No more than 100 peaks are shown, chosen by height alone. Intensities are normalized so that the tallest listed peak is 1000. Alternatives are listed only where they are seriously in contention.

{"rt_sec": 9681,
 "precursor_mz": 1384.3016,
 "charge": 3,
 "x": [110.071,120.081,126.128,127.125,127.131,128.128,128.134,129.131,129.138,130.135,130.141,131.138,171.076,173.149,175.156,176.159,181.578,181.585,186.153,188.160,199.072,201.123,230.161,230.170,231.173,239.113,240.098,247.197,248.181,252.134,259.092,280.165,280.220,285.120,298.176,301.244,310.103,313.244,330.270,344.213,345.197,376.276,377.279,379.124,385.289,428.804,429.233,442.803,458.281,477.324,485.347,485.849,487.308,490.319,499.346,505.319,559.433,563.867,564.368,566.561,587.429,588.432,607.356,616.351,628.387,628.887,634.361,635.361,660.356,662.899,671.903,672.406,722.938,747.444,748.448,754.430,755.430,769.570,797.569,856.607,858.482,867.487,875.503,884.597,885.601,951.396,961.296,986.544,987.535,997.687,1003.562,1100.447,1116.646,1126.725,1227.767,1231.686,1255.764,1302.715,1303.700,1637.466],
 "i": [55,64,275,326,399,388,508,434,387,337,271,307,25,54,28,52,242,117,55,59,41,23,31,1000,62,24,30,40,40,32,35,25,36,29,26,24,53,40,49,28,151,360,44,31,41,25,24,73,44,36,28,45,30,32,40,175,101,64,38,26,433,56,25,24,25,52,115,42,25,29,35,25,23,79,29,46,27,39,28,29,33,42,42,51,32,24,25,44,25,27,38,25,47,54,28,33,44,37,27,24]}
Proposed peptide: (tmt)-K(tmt)PLSIEESFENS(ph)EES(ph)EES(ph)VADIQQLEEK(tmt) - 0.55 or (tmt)-K(tmt)PLSIEES(ph)FENS(ph)EESEES(ph)VADIQQLEEK(tmt) - 0.15 or (tmt)-K(tmt)PLSIEES(ph)FENSEES(ph)EES(ph)VADIQQLEEK(tmt) - 0.10 or (tmt)-K(tmt)PLSIEES(ph)FENS(ph)EES(ph)EESVADIQQLEEK(tmt) - 0.10
Protein match: Calmodulin (PF3D7_1246400, Q8I4W8)
Peaks accounted for (first sequence): 230.170 intact tag, 128.134 reporter, 129.131 reporter, 587.429 b1, 127.131 reporter, 128.128 reporter, 129.138 reporter, 376.276 y1, 130.135 reporter, 127.125 reporter, 131.138 reporter, 126.128 reporter, 130.141 reporter, 505.319 y2, 634.361 y3, 559.433 a1, 747.444 y4, 442.803 b4^2, 120.081 immonium F, 563.867 b6^2, 231.173 intact tag M+1, 588.432 b1 M+1, 1126.725 b6, 884.597 b4, 1116.646 y7, 986.544 y6-NH3, 377.279 y1 M+1, 1255.764 b7, 635.361 y3 M+1, 875.503 y5, 499.346 b5^2, 769.570 a3, 564.368 b6^2 M+1, 1003.562 y6, 1302.715 y9, 671.903 b8^2, 858.482 y5-NH3, 885.601 b4 M+1, 487.308 y2-H2O, 662.899 b8-H2O^2, 856.607 a4, 748.448 y4 M+1, 1227.767 a7, 797.569 b3, 997.687 b5, 298.176 PLS internal, 280.165 PLS-H2O internal, 672.406 b8^2 M+1, 628.387 b7^2, 616.351 y3-H2O

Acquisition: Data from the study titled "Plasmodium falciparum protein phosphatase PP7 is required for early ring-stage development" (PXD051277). The analysed material came from Plasmodium falciparum 3D7. Experimental condition: strain: 3D7 DiCre PP7-HA:loxP; material: schizonts (saponin-lysed parasite pellet); medium: RPMI 1640 with Albumax II in human erythrocytes; extract: SMOAC phosphopeptide enrichment, basic reversed-phase fractionation; tmt channels: vehicle (DMSO) vs rapamycin-induced PP7 disruption, 5 each; fraction: fraction 4. Digest: trypsin. How were the spectra acquired? On Orbitrap Eclipse, using HCD.